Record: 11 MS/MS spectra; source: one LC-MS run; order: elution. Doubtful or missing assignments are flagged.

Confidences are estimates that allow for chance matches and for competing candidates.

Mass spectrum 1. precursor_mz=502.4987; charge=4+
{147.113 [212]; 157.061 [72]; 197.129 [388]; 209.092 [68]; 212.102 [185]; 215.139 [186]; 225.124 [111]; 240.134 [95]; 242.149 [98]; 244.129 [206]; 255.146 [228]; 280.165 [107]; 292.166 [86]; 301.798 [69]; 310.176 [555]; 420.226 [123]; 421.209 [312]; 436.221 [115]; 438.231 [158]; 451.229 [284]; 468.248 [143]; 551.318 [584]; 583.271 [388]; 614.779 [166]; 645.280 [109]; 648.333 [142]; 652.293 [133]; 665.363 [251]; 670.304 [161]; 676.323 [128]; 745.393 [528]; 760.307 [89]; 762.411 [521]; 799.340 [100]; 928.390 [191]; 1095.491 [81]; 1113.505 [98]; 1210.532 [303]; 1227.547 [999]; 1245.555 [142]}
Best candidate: ELDKN[Deamidated]SEEKGNPNLQYK
Reliability: 0.85
Other candidates: another sequence or form (confidence 0.15)
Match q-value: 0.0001 | Species: Sordaria macrospora
Peak identities: y1 (147.113), y2 (310.176), y3 (438.231), y4 (551.318), y5 (665.363), y6 (762.411), b11 (1245.555), y2-H2O (292.166), y3-H2O (420.226), y3-NH3 (421.209), y5-NH3 (648.333), y6-NH3 (745.393), b2-H2O (225.124), b4-H2O (468.248), b5-H2O (583.271), b6-H2O (670.304), b7-H2O (799.340), b8-H2O (928.390), b10-H2O (1113.505), b11-H2O (1227.547), a2 (215.139), int NP (212.102), int LQ (242.149), int DK (244.129)

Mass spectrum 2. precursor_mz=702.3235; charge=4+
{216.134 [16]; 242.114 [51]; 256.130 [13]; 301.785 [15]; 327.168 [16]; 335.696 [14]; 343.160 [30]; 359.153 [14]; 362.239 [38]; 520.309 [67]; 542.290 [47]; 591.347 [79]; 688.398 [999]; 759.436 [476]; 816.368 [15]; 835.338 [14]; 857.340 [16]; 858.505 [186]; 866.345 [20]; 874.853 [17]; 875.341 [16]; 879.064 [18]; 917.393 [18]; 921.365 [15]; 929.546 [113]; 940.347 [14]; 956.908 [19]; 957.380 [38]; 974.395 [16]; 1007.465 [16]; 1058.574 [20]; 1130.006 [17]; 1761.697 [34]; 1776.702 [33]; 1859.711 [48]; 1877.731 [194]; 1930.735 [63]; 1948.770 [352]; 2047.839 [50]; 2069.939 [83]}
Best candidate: no confident match

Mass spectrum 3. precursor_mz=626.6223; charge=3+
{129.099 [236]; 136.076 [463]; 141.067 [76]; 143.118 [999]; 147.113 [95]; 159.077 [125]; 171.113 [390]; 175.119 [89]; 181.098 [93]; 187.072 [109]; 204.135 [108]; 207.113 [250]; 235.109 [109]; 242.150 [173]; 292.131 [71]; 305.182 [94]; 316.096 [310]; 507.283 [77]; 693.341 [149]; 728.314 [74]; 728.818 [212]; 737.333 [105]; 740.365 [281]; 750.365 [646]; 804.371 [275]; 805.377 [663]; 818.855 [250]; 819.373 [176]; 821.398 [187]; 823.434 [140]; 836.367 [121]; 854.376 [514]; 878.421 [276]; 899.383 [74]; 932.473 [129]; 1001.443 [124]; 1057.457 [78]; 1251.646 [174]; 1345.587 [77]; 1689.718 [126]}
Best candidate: GIAYQQDTTGAGGETTTGK with a sodium ion in place of a proton (+21.982 Da) (unlocalised)
Reliability: 0.90
Species: Sordaria macrospora
Peak identities: y1 (147.113), y2 (204.135), y3 (305.182), y5 (507.283), y7 (693.341), y8 (750.365), y9 (821.398), y10 (878.421), y14 (1345.587), y15++ (737.333), y16++ (818.855), y17++ (854.376), b2 (171.113), b3 (242.150), b8 (899.383), b10 (1057.457), y9-NH3 (804.371), y15-H2O++ (728.314), y15-NH3++ (728.818), y17-H2O (1689.718), a2 (143.118), int TG-H2O (141.067), int TG (159.077), int GE (187.072), int AY-CO (207.113), int AY (235.109), int YQ (292.131), immonium Y (136.076)

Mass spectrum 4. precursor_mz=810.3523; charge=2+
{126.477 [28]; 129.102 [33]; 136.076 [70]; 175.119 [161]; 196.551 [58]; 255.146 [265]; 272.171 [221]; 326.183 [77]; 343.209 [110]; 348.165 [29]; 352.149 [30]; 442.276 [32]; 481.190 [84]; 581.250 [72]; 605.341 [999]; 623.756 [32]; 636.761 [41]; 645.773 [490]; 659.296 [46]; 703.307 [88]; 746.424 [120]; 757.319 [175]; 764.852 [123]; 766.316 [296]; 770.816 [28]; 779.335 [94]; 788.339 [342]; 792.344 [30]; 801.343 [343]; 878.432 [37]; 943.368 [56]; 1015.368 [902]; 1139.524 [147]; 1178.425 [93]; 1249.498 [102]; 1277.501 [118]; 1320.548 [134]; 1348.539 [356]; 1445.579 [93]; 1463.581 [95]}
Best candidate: LTDETC[Carbamidomethyl]ASDYVAPR with a sodium ion in place of a proton (+21.982 Da); the site is not settled
Reliability: 0.90
Species: Sordaria macrospora
Peak identities: y1 (175.119), y2 (272.171), y3 (343.209), y4 (442.276), y5 (605.341), y8 (878.432), y10 (1139.524), b3 (352.149), b4 (481.190), b9 (1015.368), b10 (1178.425), b11 (1277.501), b12 (1348.539), b13 (1445.579), y2-NH3 (255.146), y3-NH3 (326.183), a11 (1249.498), precursor-H2O++ (801.343), immonium Y (136.076)

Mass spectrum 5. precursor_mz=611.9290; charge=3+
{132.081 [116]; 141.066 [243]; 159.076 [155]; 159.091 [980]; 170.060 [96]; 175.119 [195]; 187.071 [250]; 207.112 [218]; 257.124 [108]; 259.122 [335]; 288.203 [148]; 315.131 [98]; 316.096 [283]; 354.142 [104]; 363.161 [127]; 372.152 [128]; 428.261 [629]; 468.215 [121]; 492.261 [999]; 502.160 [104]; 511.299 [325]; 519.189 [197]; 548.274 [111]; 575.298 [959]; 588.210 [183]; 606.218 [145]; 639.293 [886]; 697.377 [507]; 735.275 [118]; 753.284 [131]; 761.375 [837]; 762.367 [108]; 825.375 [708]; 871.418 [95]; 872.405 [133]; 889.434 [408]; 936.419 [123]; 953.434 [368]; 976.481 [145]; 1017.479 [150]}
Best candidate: ADQGM[Oxidation]SFQQWMGM[Dioxidation]LR
Reliability: 0.50
Other candidates: ADQGM[Oxidation]SFQQWM[Dioxidation]GMLR (confidence 0.40)
Positional isomers that this scan does not fully resolve.
Species: Sordaria macrospora
Peak identities (top candidate): y1 (175.119), y2 (288.203), y5 (639.293), y6 (825.375), y7 (953.434), b2 (187.071), b3 (315.131), b4 (372.152), b5 (519.189), b6 (606.218), b7 (753.284), b4-H2O (354.142), b5-NH3 (502.160), b6-H2O (588.210), b7-H2O (735.275), a2 (159.076), int QQ (257.124), immonium W (159.091)

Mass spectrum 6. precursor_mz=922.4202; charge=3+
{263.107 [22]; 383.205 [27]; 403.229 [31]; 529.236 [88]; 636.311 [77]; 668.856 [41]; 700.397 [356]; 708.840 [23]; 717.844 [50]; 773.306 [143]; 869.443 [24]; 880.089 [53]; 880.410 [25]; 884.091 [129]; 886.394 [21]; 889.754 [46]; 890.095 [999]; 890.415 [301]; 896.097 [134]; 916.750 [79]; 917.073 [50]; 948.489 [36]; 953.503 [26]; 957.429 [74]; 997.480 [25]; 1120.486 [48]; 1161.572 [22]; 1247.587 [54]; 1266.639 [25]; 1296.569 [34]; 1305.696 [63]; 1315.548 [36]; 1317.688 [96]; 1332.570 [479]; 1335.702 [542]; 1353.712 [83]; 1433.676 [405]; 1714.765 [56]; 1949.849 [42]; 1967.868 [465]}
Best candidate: RQEDEDLAYPDPERPSS[Phospho]PSLLDR
Reliability: 0.75
Other candidates: RQEDEDLAYPDPERPS[Phospho]SPSLLDR (confidence 0.10)
Positional isomers that this scan does not fully resolve.
Species: Sordaria macrospora
Peak identities (top candidate): y3 (403.229), y6 (700.397), y12 (1433.676), b4 (529.236), b6 (773.306), b7 (886.394), b8 (957.429), b9 (1120.486), b11 (1332.570), b14 (1714.765), y9-H3PO4 (953.503), y12-H3PO4 (1335.702), y22-NH3++ (1296.569), b11-NH3 (1315.548), b17-H3PO4 (1967.868), precursor-H3PO4+++ (889.754), precursor-NH3+++ (916.750), int PER (383.205)

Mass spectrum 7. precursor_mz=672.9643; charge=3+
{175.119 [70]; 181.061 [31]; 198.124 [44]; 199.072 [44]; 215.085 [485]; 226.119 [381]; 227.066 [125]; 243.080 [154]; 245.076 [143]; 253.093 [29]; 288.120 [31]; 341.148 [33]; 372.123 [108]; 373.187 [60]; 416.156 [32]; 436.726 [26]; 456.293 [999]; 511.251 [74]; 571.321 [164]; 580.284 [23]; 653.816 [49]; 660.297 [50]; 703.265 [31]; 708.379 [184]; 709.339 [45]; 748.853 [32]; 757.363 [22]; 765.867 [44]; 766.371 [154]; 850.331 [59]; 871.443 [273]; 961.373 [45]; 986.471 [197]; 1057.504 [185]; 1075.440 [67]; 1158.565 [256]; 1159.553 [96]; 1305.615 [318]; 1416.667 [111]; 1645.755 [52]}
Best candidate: C[Pyro-carbamidomethyl]VEDPQFTADYHDPALR
Reliability: 0.75
Other candidates: another sequence or form (confidence 0.25)
Peak identities: y1 (175.119), y4 (456.293), y5 (571.321), y6 (708.379), y7 (871.443), y8 (986.471), y9 (1057.504), y10 (1158.565), y11 (1305.615), y13++ (765.867), y14 (1645.755), b2 (243.080), b3 (372.123), y12-NH3 (1416.667), y13-NH3++ (757.363), a2 (215.085), int PQ-CO (198.124), int PQ (226.119), int ED-H2O (227.066), int ED (245.076), int HD (253.093), int TAD (288.120), int DPQ (341.148), int PQF (373.187), int DYH (416.156), int PQFTAD (660.297)

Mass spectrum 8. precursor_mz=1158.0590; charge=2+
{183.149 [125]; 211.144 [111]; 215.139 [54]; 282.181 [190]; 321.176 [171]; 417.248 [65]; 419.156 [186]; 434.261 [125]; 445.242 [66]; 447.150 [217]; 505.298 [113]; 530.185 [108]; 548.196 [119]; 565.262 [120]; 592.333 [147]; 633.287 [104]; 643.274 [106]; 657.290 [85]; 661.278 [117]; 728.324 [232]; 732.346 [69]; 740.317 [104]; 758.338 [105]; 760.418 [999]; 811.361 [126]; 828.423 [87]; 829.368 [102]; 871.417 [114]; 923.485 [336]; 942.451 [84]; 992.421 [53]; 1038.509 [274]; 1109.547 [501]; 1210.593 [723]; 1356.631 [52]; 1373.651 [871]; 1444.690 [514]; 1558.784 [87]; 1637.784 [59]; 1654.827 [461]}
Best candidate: ITYN[Ammonia-loss]GEPLAYTADYPASALSSK
Reliability: 0.70
Other candidates: another sequence or form (confidence 0.30)
Peak identities: y3 (321.176), y4 (434.261), y5 (505.298), y6 (592.333), y8 (760.418), y9 (923.485), y10 (1038.509), y11 (1109.547), y12 (1210.593), y13 (1373.651), y14 (1444.690), y16 (1654.827), b2 (215.139), b6 (661.278), b7 (758.338), b8 (871.417), b9 (942.451), y13-NH3 (1356.631), y16-NH3 (1637.784), b6-H2O (643.274), b7-H2O (740.317), a6 (633.287), int PL-CO (183.149), int PL (211.144), int PLA (282.181), int TYN[Ammonia-loss]G (419.156), int PLAY (445.242), int YN[Ammonia-loss]GE (447.150)

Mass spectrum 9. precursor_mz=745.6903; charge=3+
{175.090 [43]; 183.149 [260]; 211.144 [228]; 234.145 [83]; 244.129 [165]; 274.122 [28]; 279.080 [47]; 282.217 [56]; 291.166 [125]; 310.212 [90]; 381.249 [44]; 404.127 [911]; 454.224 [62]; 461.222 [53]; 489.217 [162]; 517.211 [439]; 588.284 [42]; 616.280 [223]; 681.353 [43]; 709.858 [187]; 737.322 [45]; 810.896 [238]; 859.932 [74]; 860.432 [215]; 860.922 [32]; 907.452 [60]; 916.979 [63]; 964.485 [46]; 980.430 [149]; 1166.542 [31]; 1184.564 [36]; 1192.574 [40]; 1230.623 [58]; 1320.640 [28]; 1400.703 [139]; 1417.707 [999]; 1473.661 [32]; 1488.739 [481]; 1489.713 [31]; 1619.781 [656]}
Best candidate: C[Pyro-carbamidomethyl]YPLVMAPGAERPELNYGSK
Reliability: 0.70
Other candidates: another sequence or form (confidence 0.30)
Peak identities: y2 (234.145), y3 (291.166), y4 (454.224), y6 (681.353), y8 (907.452), y12 (1320.640), y13 (1417.707), y14 (1488.739), y15 (1619.781), y16++ (859.932), b3 (404.127), b4 (517.211), b5 (616.280), y10-NH3++ (588.284), a2 (279.080), a4 (489.217), int PL-CO (183.149), int PL (211.144), int PLV (310.212)

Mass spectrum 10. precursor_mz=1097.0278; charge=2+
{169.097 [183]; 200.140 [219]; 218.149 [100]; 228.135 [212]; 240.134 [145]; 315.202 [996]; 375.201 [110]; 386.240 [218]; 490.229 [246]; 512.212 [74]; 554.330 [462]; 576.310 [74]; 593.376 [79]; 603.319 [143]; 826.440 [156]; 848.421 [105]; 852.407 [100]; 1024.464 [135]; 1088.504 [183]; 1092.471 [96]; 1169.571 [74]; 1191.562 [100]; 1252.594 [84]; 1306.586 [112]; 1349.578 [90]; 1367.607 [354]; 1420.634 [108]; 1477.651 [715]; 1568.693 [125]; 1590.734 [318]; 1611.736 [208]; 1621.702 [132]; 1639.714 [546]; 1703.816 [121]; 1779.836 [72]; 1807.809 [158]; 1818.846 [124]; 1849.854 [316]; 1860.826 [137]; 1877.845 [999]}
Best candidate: NLFDLLGNDVEDNSAPAAPAK + a sodium ion in place of a proton (+21.982 Da) (site open)
Reliability: 0.90
Species: Sordaria macrospora
Peak identities: y2 (218.149), y3 (315.202), y4 (386.240), y6 (554.330), y9 (826.440), y12 (1169.571), y13 (1306.586), y14 (1420.634), y15 (1477.651), y16 (1590.734), y17 (1703.816), y17++ (852.407), y18 (1818.846), b2 (228.135), b3 (375.201), b4 (490.229), b5 (603.319), b9 (1024.464), b11 (1252.594), b12 (1367.607), b14 (1568.693), b15 (1639.714), b17 (1807.809), b12-H2O (1349.578), b15-H2O (1621.702), b18-H2O (1860.826), a2 (200.140), precursor-NH3++ (1088.504), int AP (169.097), int APA (240.134)

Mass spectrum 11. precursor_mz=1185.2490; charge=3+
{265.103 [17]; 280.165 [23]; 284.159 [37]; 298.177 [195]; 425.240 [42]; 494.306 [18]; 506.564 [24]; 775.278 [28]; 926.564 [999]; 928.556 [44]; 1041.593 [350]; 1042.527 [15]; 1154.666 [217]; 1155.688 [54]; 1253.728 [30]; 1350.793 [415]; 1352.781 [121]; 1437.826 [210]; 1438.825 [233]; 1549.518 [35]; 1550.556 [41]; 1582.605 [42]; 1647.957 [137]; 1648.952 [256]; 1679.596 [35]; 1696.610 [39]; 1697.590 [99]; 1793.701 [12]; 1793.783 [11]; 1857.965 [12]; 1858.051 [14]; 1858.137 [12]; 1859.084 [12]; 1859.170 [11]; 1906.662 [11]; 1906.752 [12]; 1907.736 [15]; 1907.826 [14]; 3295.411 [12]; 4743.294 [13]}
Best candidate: DPNN[Deamidated]SSEADSC[Carbamidomethyl]HYAFPLPISPVIDPVTLEVIR
Reliability: 0.40
Other candidates: DPN[Deamidated]NSSEADSC[Carbamidomethyl]HYAFPLPISPVIDPVTLEVIR (confidence 0.40); another sequence or form (confidence 0.20)
Positional isomers that this scan does not fully resolve.
Peak identities (top candidate): y8 (926.564), y9 (1041.593), y10 (1154.666), y11 (1253.728), y12 (1350.793), y13 (1437.826), y15 (1647.957), b14++ (775.278), b15 (1696.610), b17 (1906.752), b15-NH3 (1679.596), int PIS-H2O (280.165), int SPV (284.159), int PIS (298.177), int PVID (425.240), y13 M+1 (1438.825), y15 M+1 (1648.952)

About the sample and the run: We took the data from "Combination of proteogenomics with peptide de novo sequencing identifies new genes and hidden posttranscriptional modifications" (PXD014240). Taxon: Sordaria macrospora. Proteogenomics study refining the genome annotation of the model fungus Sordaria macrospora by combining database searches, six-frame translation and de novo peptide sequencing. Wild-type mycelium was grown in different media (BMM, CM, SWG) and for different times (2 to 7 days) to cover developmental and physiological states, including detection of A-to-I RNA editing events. Sample details: strain: R19027 (wild type); genotype: wild type; genome: PRJNA391581; material: mycelium; time: 7 days; medium: BMM liquid medium; method: trypsin digestion, pH 8. Digested with trypsin.